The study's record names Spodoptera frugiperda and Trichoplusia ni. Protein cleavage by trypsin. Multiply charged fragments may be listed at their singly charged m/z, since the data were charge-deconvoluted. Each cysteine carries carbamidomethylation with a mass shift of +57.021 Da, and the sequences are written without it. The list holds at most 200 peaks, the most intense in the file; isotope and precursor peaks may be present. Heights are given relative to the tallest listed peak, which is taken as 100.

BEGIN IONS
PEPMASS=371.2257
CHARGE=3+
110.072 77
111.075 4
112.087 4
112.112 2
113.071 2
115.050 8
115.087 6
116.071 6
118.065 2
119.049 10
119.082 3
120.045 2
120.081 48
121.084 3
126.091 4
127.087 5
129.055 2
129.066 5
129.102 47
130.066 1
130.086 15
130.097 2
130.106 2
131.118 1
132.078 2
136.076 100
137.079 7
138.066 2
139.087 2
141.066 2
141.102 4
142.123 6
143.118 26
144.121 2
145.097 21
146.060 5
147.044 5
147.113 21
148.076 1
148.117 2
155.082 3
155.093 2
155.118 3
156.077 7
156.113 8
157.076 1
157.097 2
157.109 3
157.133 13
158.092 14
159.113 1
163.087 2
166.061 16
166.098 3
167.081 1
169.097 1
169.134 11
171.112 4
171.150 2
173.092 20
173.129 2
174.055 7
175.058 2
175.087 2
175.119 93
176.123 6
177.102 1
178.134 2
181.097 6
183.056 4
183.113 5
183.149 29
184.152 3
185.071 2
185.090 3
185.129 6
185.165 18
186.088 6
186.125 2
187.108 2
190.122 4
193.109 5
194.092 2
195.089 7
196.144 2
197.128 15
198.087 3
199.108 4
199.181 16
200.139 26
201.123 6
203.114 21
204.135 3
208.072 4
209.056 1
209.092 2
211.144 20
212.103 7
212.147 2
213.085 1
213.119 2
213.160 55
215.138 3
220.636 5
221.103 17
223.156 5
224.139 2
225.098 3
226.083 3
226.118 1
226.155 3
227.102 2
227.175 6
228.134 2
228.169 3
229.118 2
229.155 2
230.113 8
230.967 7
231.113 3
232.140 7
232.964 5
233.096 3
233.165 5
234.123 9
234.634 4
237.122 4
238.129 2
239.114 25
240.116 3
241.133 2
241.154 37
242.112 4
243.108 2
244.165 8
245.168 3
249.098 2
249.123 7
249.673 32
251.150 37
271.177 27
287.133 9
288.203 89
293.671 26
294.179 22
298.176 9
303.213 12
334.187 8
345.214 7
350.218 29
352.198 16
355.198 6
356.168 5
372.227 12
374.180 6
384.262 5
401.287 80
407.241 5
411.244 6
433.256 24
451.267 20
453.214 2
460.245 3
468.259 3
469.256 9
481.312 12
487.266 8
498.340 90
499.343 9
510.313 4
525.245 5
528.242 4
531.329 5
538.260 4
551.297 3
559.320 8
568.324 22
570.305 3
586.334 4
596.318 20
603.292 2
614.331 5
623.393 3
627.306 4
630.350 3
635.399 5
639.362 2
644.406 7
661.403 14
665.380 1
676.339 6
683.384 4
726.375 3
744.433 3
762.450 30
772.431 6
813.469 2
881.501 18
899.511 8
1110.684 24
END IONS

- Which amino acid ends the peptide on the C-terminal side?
  Arginine, i.e. R.

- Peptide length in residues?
  Number of residues: 9.

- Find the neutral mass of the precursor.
  1110.655 Da, the result of (m/z minus 1.00728) times 3.

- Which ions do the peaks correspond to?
  175.119 → y1
288.203 → y2
401.287 → y3
498.340 → y4
249.673 → y4++
661.403 → y5
762.450 → y6
899.511 → y7
213.160 → b2
350.218 → b3
451.267 → b4
614.331 → b5
157.109 → y1-H2O
158.092 → y1-NH3
271.177 → y2-NH3
384.262 → y3-NH3
481.312 → y4-NH3
744.433 → y6-H2O
881.501 → y7-H2O
433.256 → b4-H2O
596.318 → b5-H2O
185.165 → a2
586.334 → a5
183.149 → int. PL-CO
199.181 → int. LI-CO
211.144 → int. PL
221.103 → int. HT-H2O
223.156 → int. IH-CO
227.175 → int. LI
239.114 → int. HT
251.150 → int. IH
334.187 → int. IHT-H2O
352.198 → int. IHT
110.072 → imm H
112.087 → imm R-NH3
136.076 → imm Y
111.075 → imm H 13C
137.079 → imm Y 13C
176.123 → y1 13C
184.152 → int. PL-CO 13C
212.147 → int. PL 13C
240.116 → int. HT 13C
499.343 → y4 13C

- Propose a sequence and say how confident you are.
  VIHTYPLIR
Confidence: 99%
Not ruled out: none in contention

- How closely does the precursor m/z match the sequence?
  The error is +0.3 ppm relative to the theoretical m/z of 371.2256.

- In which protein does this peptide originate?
  Dynein light chain (LOC118267058, A0A2H1WWU3, Spodoptera frugiperda), residues 15 to 23; it is shared, with other genes numbering 1.

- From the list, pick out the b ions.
  b2, b3, b4 and b5.